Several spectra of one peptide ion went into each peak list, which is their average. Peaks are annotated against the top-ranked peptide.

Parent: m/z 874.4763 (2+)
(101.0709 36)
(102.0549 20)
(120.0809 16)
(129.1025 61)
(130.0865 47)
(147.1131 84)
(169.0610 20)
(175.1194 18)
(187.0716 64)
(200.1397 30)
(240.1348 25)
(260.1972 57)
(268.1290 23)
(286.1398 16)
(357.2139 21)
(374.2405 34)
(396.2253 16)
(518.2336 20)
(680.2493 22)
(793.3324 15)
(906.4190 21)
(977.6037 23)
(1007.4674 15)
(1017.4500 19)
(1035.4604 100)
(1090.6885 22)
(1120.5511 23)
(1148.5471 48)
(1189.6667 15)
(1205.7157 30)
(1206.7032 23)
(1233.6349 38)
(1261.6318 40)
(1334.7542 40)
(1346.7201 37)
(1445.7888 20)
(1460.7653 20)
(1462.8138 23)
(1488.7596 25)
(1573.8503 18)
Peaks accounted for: 147.1131: y1 +K, 260.1972: y2 +L, 374.2405: y3 +N, 977.6037: y8, 1090.6885: y9 +I, 1205.7157: y10 +D, 1334.7542: y11 +E, 1462.8138: y12 +Q, 187.0716: b2 +EG, 286.1398: b3 +V, 1035.4604: b9, 1148.5471: b10 +I, 1261.6318: b11 +L, 1488.7596: b13 +LN, 129.1025: y1-H2O, 130.0865: y1-NH3, 357.2139: y3-NH3, 1445.7888: y12-NH3, 169.0610: b2-H2O, 268.1290: b3-H2O, 1017.4500: b9-H2O, 102.0549: a1, 1007.4674: a9, 1120.5511: a10, 1233.6349: a11, 1460.7653: a13, 101.0709: imm(Q), 1206.7032: y10 M+1
Sequences that fit:
1. EGVQEDILEILLNLK with a sodium ion in place of a proton (+21.982 Da) (unlocalised) [very high]
Source protein: DNA-directed RNA polymerase subunit alpha (rpoA, P0A7Z4)
Location: 72-86
Protein's organism: Escherichia coli

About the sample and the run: The sample was obtained from Escherichia coli. The experiment used HCD for fragmentation.